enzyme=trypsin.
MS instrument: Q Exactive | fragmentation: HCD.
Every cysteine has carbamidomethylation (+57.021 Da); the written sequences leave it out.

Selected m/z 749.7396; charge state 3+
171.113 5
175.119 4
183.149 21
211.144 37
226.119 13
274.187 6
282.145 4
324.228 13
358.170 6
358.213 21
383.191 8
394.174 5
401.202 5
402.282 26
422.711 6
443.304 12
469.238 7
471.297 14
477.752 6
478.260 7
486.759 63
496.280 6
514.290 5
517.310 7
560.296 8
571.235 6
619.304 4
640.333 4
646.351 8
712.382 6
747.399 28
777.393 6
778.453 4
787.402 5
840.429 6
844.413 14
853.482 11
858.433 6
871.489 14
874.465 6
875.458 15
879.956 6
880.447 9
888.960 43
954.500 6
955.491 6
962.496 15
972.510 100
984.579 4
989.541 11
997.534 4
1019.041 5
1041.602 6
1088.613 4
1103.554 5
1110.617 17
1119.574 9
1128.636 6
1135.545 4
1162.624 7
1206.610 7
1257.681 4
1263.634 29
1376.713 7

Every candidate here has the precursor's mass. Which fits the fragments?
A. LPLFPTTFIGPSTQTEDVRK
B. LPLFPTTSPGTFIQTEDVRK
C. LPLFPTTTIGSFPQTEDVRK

C

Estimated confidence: very strong
Annotation: internal IG 171.113 | a2 183.149 | b2 211.144 | internal PQ 226.119 | b3 324.228 | internal PLF 358.213 | internal PTTT 401.202 | y3 402.282 | a4 443.304 | b4 471.297 | y8-H2O++ 477.752 | y8++ 486.759 | internal PTTTI 514.290 | y4 517.310 | y9++ 560.296 | internal PQTED 571.235 | y5 646.351 | y6 747.399 | y15++ 840.429 | b8-H2O 853.482 | y7-NH3 858.433 | b8 871.489 | y7 875.458 | y16-H2O++ 879.956 | y16-NH3++ 880.447 | y16++ 888.960 | y8-H2O 954.500 | y8-NH3 955.491 | y17++ 962.496 | y8 972.510 | b9 984.579 | y18++ 1019.041 | b10 1041.602 | b11-H2O 1110.617 | y9 1119.574 | b11 1128.636 | y10 1206.610 | b12-H2O 1257.681 | y11 1263.634 | y12 1376.713